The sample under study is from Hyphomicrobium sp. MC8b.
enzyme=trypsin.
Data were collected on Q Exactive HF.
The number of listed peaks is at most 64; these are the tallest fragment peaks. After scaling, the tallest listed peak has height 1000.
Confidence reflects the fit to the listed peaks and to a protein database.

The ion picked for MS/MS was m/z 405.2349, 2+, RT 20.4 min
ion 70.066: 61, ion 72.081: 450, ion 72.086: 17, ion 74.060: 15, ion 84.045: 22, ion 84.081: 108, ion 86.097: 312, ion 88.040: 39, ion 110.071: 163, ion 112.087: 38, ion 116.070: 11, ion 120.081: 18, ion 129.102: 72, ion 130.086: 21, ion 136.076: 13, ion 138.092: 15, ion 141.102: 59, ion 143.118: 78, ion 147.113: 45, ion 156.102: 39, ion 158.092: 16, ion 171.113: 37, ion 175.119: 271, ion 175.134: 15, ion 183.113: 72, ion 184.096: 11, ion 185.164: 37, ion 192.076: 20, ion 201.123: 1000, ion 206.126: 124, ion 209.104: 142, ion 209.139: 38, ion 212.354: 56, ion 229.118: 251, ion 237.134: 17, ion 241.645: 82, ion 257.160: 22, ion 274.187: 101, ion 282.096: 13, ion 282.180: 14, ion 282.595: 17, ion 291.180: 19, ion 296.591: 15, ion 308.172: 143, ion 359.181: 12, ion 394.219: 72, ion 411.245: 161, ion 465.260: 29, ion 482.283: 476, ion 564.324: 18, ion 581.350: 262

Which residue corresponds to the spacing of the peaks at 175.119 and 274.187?
The difference is 99.068, which corresponds to valine (V), residue mass 99.068.

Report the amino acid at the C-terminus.
Arginine, R.

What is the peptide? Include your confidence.
- DLVAHVR (prob. 98%)

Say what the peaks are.
175.119	y1
274.187	y2
411.245	y3
482.283	y4
241.645	y4^2
581.350	y5
291.180	y5^2
229.118	b2
158.092	y1-NH3
257.160	y2-NH3
394.219	y3-NH3
465.260	y4-NH3
564.324	y5-NH3
88.040	a1
201.123	a2
143.118	internal-VA-CO
171.113	internal-VA
209.104	internal-AH
209.139	internal-HV-CO
237.134	internal-HV
308.172	internal-VAH
72.081	immonium V
86.097	immonium L/I
110.071	immonium H
112.087	immonium R-NH3

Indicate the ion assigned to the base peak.
You are looking at a2 at m/z 201.123, which corresponds to the first 2 residues (DL), charge 1+, minus CO.

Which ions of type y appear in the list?
y1, y2, y3, y4 and y5.

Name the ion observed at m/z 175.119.
What appears at m/z 175.119 is y1, namely the last residue (R), charge 1+.

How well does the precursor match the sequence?
The theoretical m/z is 405.2350, which gives an error of -0.4 ppm.